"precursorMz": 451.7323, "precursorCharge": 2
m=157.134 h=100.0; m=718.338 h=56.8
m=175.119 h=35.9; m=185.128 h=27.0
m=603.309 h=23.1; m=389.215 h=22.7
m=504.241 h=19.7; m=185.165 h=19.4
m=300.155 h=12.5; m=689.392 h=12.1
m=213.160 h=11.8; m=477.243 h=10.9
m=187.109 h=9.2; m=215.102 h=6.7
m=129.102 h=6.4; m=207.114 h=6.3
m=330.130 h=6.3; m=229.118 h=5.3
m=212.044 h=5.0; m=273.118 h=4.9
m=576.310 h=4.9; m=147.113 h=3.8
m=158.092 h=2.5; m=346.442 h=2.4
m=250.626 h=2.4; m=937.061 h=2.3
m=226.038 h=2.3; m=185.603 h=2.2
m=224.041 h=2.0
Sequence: ALDVDVDR
Match confidence: 0.99
Modified residues: none; Theoretical neutral mass: 901.4505 Da; Cleavages seen: 5 of 7; From protein: Probable 6-phospho-beta-glucosidase (licH, P46320); Residues whose order the peaks leave open: A1-L2, V6-D7
Labelled peaks: [(157.134, "a2"), (158.092, "y1-NH3"), (175.119, "y1"), (185.128, "b2"), (187.109, "internal DV-CO"), (215.102, "internal DV"), (229.118, "internal LD"), (273.118, "y2-NH3"), (300.155, "b3"), (330.130, "internal DVD"), (389.215, "y3"), (504.241, "y4"), (603.309, "y5"), (718.338, "y6")]

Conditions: The sample is from Bacillus subtilis subsp. subtilis str. 168. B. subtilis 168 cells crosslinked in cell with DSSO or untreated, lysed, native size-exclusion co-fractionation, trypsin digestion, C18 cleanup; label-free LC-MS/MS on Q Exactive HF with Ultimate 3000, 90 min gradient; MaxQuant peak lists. The sample: strain: 168. The protease used was trypsin.